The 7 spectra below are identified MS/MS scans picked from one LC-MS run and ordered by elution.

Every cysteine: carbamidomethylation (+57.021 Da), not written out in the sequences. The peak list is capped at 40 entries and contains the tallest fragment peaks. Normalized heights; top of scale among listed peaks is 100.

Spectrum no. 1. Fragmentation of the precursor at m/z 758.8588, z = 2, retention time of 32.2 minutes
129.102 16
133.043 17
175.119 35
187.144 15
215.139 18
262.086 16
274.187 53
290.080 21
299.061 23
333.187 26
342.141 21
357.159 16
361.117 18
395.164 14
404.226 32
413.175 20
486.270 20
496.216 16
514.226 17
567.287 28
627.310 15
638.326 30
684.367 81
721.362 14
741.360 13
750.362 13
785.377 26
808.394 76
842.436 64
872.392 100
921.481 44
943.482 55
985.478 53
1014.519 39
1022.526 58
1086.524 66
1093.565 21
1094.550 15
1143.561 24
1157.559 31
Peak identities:
ion	m/z
y8	872.392
y8-CH4SO	808.394
y10	1086.524
y10-CH4SO	1022.526
y9	985.478
y9-CH4SO	921.481
y1	175.119
y4	404.226
y11	1157.559
y6	638.326
y5	567.287
y3	333.187
b5-H2O	342.141
y11-CH4SO	1093.565
b6-H2O	413.175
b7-H2O	514.226
b8-H2O	627.310
y7-CH4SO	721.362
First choice: AGSGSATLSM(+15.99)AYAGTR
Assignment confidence: 99%
Chemical formula: C61H101N19O24S
Theoretical neutral mass: 1515.6988 Da
Neutral mass: 1515.703 Da

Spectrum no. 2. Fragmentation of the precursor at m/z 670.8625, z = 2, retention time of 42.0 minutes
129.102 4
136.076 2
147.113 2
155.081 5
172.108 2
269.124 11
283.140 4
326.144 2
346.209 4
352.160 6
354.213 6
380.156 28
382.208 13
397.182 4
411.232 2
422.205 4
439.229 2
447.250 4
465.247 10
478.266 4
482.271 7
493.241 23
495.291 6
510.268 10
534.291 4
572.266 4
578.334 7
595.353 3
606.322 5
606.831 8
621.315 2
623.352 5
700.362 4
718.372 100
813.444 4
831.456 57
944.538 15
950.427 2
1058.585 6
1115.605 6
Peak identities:
ion	m/z
y8	718.372
y9	831.456
b5-NH3	380.156
b6-NH3	493.241
y10	944.538
int. PGNI	382.208
int. PGN	269.124
b6	510.268
y13 2+	606.831
a6	482.271
y11	1058.585
int. PGNII	495.291
y12	1115.605
int. GP	155.081
b7	623.352
b7-NH3	606.322
y8-H2O	700.362
y9-H2O	813.444
y4	346.209
b4	283.140
y5	447.250
y1-H2O	129.102
b5	397.182
y6	534.291
a7	595.353
int. GPGN	326.144
y7	621.315
y1	147.113
First choice: AGPGNIIPSSTGAAK
Assignment confidence: 99%
Chemical formula: C57H97N17O20
Theoretical neutral mass: 1339.7096 Da
Neutral mass: 1339.710 Da

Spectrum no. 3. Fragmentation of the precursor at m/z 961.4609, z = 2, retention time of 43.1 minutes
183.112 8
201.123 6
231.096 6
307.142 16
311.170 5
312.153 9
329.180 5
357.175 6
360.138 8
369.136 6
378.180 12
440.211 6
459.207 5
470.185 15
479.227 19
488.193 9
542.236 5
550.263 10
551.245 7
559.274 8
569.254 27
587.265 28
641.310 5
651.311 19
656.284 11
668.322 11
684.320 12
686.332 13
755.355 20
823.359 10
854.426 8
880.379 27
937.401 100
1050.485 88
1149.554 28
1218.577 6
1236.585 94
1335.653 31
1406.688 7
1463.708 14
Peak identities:
ion	m/z
y10	937.401
y13	1236.585
y11	1050.485
y14	1335.653
y12	1149.554
b6	587.265
y9	880.379
b6-H2O	569.254
b8-H2O	755.355
y4	479.227
y6	651.311
y2	307.142
y16	1463.708
b7	686.332
y3	378.180
y8	823.359
y5	550.263
b3-H2O	312.153
int. TEE	360.138
b9-H2O	854.426
b2-H2O	183.112
a6	559.274
y15	1406.688
y13-H2O	1218.577
int. EGAV	357.175
b2	201.123
int. TE	231.096
b4	459.207
First choice: VTEEGAVSVIGGGDTATACK
Assignment confidence: 99%
Chemical formula: C78H132N22O32S
Theoretical neutral mass: 1920.9099 Da
Neutral mass: 1920.907 Da

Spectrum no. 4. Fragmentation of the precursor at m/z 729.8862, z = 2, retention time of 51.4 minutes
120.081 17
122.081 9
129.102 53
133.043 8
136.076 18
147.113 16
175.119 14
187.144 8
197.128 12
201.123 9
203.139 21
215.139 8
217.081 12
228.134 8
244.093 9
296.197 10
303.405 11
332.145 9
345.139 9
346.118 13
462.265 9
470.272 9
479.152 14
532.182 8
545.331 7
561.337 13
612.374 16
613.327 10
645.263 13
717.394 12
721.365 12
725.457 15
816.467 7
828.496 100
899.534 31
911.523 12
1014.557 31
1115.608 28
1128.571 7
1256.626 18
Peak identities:
ion	m/z
y2	203.139
b12	1256.626
b6	612.374
b7	725.457
y6-H2O	645.263
b9	911.523
p-NH3 2+	721.365
C(cam) immonium	133.043
b11	1128.571
First choice: TSKPVVIADCGQLA
Assignment confidence: 90%
Chemical formula: C62H107N17O21S
Theoretical neutral mass: 1457.7548 Da
Neutral mass: 1457.758 Da
Apparently also in the isolation window: TDQTDAPGIVSSLR, charge 2, m/z 730.38; its peaks: y1 175.119, b2 217.081, b3 345.139, y4 462.265, y5 561.337, y8 828.496, y9 899.534, y10 1014.557, y11 1115.608

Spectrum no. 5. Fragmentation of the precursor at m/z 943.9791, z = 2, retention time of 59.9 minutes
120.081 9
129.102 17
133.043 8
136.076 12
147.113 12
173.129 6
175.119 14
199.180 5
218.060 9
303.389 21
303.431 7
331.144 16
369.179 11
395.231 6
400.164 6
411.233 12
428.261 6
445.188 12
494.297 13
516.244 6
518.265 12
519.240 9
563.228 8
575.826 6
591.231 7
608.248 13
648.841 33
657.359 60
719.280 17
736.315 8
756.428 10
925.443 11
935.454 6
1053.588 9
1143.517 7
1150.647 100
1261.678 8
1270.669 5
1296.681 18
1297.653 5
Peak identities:
ion	m/z
y12	1150.647
y7	657.359
b6-NH3	719.280
y1-H2O	129.102
b3	331.144
int. PPTVV	494.297
b5	608.248
Y immonium	136.076
b4	445.188
y1	147.113
y8	756.428
y11	1053.588
b2	218.060
b6	736.315
y13-NH3	1261.678
a1	133.043
b5-NH3	591.231
int. PPTV	395.231
y12 2+	575.826
First choice: CGINYQPPTVVPGGDLAK with an M+1 precursor
Assignment confidence: 90%
Chemical formula: C83H132N22O26S
Theoretical neutral mass: 1884.9404 Da
Neutral mass: 1885.944 Da (M+1 peak)

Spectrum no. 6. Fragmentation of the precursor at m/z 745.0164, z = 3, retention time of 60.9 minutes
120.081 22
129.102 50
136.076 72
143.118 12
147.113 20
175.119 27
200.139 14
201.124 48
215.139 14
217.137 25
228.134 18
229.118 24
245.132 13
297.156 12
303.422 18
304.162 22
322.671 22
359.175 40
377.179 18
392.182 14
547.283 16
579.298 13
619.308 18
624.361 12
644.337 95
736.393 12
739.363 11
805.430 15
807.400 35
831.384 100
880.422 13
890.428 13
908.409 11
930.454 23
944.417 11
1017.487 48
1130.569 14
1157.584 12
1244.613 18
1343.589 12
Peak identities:
ion	m/z
y6	644.337
Y immonium	136.076
a2	201.124
b10-NH3	1017.487
y7	807.400
y1	175.119
b2	229.118
y6 2+	322.671
y3	377.179
y5	547.283
b3	392.182
y13	1343.589
First choice: DLYANTVLSGGSTM(+15.99)YPGISDR
Assignment confidence: 90%
Chemical formula: C95H149N25O35S
Theoretical neutral mass: 2232.0369 Da
Neutral mass: 2232.027 Da
Apparently also in the isolation window: MINLSVPDTVDER, charge 2, m/z 744.88; its peaks: b2 245.132, y2 304.162, b3 359.175, y5 619.308, y7 831.384, y8 930.454, y10 1130.569, y11 1244.613

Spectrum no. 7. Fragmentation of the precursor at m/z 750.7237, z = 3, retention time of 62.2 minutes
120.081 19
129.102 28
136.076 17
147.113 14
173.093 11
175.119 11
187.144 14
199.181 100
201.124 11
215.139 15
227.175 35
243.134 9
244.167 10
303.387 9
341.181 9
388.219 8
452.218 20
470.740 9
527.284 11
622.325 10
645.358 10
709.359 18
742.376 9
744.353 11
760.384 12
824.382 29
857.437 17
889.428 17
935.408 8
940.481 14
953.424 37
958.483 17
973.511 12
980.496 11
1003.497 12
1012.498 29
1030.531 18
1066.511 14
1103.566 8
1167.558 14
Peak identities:
ion	m/z
a2	199.181
y9	953.424
b2	227.175
y19 2+	1012.498
y8	824.382
y1-H2O	129.102
y4	452.218
y7	709.359
y9-CH4SO	889.428
int. TL	215.139
int. TL-CO	187.144
y11	1167.558
y1	147.113
y10	1066.511
y19-H2O 2+	1003.497
y8-CH4SO	760.384
y19-CH4SO 2+	980.496
y7-CH4SO	645.358
y6	622.325
int. PDK	341.181
int. IE	243.134
y9-H2O	935.408
y11-CH4SO	1103.566
y4-CH4SO	388.219
First choice: IIPDKTNSTLTIEDSGIGM(+15.99)TK
Assignment confidence: 90%
Chemical formula: C95H164N24O36S
Theoretical neutral mass: 2249.1461 Da
Neutral mass: 2249.149 Da

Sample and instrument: Proteins were digested with trypsin. The fragmentation method was HCD.